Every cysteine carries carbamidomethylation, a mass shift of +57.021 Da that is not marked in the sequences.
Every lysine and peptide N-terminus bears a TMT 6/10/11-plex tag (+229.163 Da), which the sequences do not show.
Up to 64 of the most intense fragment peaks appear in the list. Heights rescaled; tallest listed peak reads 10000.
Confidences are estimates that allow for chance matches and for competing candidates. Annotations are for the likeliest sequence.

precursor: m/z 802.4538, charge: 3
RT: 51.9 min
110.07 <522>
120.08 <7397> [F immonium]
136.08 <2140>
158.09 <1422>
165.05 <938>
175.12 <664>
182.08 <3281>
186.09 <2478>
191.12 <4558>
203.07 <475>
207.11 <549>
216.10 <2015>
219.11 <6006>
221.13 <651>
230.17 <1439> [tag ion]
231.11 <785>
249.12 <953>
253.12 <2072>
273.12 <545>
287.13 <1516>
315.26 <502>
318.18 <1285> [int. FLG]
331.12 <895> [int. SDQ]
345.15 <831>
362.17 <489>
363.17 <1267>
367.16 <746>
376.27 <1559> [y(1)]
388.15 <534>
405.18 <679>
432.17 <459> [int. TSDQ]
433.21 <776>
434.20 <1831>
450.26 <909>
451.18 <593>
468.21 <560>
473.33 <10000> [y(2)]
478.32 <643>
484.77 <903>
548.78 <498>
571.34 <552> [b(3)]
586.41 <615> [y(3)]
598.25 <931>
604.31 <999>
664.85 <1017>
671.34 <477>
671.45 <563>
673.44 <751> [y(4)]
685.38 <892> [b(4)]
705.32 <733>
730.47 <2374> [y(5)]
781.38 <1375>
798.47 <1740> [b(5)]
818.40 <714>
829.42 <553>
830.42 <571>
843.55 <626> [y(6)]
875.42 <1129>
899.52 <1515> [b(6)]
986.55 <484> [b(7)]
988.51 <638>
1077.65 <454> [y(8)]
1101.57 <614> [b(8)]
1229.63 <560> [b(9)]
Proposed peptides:
  NNLNLTSDQVSFLGSLPK - 0.99
Theoretical neutral mass: 2404.3368 Da
Explained intensity: 39%
Backbone bonds with an ion: 14 of 17
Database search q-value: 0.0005
Stretches of unproven order: N1-L3, S11-F12

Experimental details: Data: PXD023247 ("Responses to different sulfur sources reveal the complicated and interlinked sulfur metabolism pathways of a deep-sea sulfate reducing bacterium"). The sample was obtained from Oceanidesulfovibrio marinus. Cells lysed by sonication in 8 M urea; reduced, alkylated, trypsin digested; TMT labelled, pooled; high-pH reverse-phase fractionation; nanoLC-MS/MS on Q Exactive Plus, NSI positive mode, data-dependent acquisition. Digested with trypsin. These are HCD spectra acquired on Q Exactive Plus.